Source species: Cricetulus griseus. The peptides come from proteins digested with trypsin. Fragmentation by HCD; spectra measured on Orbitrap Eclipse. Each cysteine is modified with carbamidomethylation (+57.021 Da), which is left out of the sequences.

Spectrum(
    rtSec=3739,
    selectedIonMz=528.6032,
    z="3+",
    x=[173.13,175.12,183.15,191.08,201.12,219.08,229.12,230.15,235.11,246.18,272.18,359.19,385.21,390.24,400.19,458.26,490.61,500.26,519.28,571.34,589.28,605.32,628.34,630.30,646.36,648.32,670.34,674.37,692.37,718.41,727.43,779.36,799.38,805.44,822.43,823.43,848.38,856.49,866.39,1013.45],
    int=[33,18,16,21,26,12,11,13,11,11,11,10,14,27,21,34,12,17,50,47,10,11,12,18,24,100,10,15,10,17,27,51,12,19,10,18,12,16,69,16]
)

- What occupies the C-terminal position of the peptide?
  K = lysine.

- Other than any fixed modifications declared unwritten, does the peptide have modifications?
  None to report.

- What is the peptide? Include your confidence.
  TKEVIFSMEEGSVK
Assignment confidence: 99%

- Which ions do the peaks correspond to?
  - SM-CO internal, 191.08
- EV-CO internal, 201.12
- SM internal, 219.08
- EV internal, 229.12
- b2, 230.15
- FS internal, 235.11
- y2, 246.18
- b3, 359.19
- y4, 390.24
- b4, 458.26
- y5, 519.28
- b5, 571.34
- b10-NH3²⁺, 589.28
- y6-H2O, 630.30
- y6, 648.32
- b6, 718.41
- y7, 779.36
- b7, 805.44
- y8-H2O, 848.38
- y8, 866.39
- y9, 1013.45